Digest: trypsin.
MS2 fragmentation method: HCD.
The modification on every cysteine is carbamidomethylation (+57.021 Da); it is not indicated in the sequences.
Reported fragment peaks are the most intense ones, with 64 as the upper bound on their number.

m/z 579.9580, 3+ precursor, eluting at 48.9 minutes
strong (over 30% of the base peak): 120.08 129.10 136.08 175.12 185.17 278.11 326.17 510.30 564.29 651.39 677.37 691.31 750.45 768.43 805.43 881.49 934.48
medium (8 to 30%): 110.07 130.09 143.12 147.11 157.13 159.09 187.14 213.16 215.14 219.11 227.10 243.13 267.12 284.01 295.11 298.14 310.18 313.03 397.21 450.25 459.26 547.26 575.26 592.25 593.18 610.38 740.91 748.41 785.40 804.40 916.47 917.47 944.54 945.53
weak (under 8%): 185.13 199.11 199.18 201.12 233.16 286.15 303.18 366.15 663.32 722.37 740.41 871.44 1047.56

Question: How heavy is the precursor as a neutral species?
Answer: (m/z − 1.00728) × 3 = 1736.852 Da.

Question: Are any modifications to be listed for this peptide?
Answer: No, none.

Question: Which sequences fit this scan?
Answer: YMAPEVLEGAINFQR - 99%

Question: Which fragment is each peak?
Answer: [(120.08, "F immonium"), (136.08, "Y immonium"), (157.13, "int AI-CO"), (175.12, "y1"), (185.13, "int AI"), (185.17, "int VL-CO"), (199.11, "int PE-CO"), (213.16, "int VL"), (215.14, "int LE-CO"), (227.10, "int PE"), (243.13, "int LE"), (267.12, "a2"), (286.15, "y2-NH3"), (295.11, "b2"), (298.14, "int APE"), (303.18, "y2"), (326.17, "int PEV"), (366.15, "b3"), (450.25, "y3"), (547.26, "y4-NH3"), (564.29, "y4"), (592.25, "b5"), (663.32, "a6"), (677.37, "y5"), (691.31, "b6"), (748.41, "y6"), (804.40, "b7"), (805.43, "y7"), (916.47, "y8-H2O"), (934.48, "y8"), (1047.56, "y9")]